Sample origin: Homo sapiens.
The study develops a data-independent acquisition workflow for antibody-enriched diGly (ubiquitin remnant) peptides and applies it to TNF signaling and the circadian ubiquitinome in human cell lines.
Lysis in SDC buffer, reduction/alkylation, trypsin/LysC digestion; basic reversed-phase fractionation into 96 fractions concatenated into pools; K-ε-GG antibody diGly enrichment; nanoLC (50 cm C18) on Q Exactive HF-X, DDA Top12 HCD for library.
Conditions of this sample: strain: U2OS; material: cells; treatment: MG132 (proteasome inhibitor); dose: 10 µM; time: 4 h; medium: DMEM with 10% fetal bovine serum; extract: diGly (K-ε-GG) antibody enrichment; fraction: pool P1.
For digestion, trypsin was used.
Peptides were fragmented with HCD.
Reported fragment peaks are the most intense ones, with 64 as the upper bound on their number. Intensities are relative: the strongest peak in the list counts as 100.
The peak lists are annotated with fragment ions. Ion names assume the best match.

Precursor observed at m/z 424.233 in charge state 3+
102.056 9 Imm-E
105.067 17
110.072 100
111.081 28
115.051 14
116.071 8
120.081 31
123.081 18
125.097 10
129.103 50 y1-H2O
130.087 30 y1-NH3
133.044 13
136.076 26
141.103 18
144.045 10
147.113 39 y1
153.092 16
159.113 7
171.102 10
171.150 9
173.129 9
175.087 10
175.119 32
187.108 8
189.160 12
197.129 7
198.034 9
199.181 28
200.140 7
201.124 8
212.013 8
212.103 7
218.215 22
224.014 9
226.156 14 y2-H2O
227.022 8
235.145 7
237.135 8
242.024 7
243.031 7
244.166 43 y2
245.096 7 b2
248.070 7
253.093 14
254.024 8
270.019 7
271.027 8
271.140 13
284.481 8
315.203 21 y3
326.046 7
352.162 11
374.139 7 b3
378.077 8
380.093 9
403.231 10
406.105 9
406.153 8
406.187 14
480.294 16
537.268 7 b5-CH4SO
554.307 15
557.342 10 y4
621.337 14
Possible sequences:
1. M(+15.99)PEINIK(+114.04)APK (0.99)
PTMs: oxidation on M1 and a diglycine remnant of ubiquitin on K7
Monoisotopic mass: 1269.6751 Da
Explained intensity: 24%
Cleavages seen: 6 of 9
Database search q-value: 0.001
Taxon: Homo sapiens
Neutral mass: 1269.677 Da
Residues the ladder does not order: M1-P2, I4-I6